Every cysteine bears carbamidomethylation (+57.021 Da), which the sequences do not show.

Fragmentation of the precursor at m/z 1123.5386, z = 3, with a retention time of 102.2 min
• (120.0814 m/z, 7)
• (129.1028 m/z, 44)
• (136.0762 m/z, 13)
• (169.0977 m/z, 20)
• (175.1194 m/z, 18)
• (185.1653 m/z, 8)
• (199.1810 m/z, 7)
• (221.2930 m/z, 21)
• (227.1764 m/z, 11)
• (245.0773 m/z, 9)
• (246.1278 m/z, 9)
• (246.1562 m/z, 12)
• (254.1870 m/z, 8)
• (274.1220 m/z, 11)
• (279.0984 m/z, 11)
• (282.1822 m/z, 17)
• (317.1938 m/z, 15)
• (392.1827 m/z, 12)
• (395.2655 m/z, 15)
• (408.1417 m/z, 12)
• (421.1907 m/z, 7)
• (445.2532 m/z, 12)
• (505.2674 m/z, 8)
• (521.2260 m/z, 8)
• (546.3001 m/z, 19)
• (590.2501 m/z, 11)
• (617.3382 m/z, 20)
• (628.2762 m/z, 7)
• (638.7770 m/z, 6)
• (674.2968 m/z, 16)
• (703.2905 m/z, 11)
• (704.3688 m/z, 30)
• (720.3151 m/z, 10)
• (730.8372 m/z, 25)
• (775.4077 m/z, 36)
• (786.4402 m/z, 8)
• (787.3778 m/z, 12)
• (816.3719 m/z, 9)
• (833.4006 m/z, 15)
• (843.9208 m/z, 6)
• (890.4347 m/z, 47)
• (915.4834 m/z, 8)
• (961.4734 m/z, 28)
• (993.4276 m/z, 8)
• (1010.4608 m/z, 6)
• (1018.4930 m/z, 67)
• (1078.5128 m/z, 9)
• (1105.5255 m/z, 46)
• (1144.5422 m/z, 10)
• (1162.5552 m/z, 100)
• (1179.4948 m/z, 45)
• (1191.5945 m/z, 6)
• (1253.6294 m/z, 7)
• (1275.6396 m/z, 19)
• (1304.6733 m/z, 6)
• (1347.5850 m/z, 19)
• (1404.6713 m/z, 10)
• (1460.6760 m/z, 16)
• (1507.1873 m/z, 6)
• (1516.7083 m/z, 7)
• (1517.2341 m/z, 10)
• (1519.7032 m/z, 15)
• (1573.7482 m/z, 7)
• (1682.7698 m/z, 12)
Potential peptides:
- CLFGNQICGEPAILLYDELGSGADASATQAAR (99%)
Formula: C143H226N40O50S2
Error: +3.8 ppm
Taxon: Homo sapiens
Neutral mass: 3367.594 Da
Identified fragments: y1 at 175.1194; y2 at 246.1562; y3 at 317.1938; y4 at 445.2532; y5 at 546.3001; y6 at 617.3382; y7 at 704.3688; y8 at 775.4077; y9 at 890.4347; y10 at 961.4734; y11 at 1018.4930; y12 at 1105.5255; y13 at 1162.5552; y14 at 1275.6396; y15 at 1404.6713; y16 at 1519.7032; y17 at 1682.7698; b2 at 274.1220; b3 at 421.1907; b6 at 720.3151; b7 at 833.4006; b8 at 993.4276; b10 at 1179.4948; b12 at 1347.5850; b13 at 1460.6760; b14 at 1573.7482; y13-H2O at 1144.5422; b6-NH3 at 703.2905; b7-NH3 at 816.3719; a2 at 246.1278; internal-PA at 169.0977; internal-IL-CO at 199.1810; internal-IL at 227.1764; internal-DE at 245.0773; internal-YD at 279.0984; internal-PAI at 282.1822; internal-LYD at 392.1827; internal-PAIL at 395.2655; internal-YDE at 408.1417; internal-LLYD at 505.2674; internal-LYDE at 521.2260; imm(F) at 120.0814; imm(Y) at 136.0762

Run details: Taxonomy: Homo sapiens. Experimental condition: material: bladder tissue; method: LC-MS/MS, Q Exactive HF. Digestion protease: trypsin. Tandem mass spectra were obtained by HCD.